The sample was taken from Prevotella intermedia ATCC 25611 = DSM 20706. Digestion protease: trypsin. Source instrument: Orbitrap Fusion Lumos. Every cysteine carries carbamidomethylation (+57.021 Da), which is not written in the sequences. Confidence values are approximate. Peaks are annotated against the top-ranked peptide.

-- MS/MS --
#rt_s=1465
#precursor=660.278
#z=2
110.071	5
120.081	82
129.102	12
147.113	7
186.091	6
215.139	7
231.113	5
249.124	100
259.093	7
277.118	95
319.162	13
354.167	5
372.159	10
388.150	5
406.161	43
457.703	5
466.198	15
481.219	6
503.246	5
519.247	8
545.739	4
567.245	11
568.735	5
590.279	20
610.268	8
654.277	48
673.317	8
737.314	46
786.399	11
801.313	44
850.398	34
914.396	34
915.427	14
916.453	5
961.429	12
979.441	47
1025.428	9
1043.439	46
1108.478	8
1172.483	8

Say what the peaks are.
y1 +K 147.113 | y3 +GD 319.162 | y4 +M(ox) 466.198 | y5 +T 567.245 | y6 +S 654.277 | y7 +M(ox) 801.313 | y8 +L 914.396 | y8++ 457.703 | y9 +E 1043.439 | y10 +E 1172.483 | b2 +FE 277.118 | b3 +E 406.161 | b4 +L 519.247 | y1-H2O 129.102 | y5-CH4SO 503.246 | y6-CH4SO 590.279 | y7-CH4SO 737.314 | y8-CH4SO 850.398 | y9-CH4SO 979.441 | y9-H2O 1025.428 | y10-CH4SO 1108.478 | b3-H2O 388.150 | a2 249.124 | internal EE 259.093 | imm F 120.081

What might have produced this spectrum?
FEELM(ox)STM(ox)GDK
Chance of being right: 99%

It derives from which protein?
Sodium-independent anion transporter (CUC04_05220, A0A2G9IGG2), residues 468 to 478; the same sequence is also encoded elsewhere (other genes: 11).

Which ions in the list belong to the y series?
y1, y3, y4, y5, y6, y7, y8, y9 and y10.

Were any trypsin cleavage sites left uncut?
None present.

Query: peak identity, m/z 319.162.
Ion: y3. m/z: 319.162. Corresponds to the last 3 residues (GDK), charge 1+.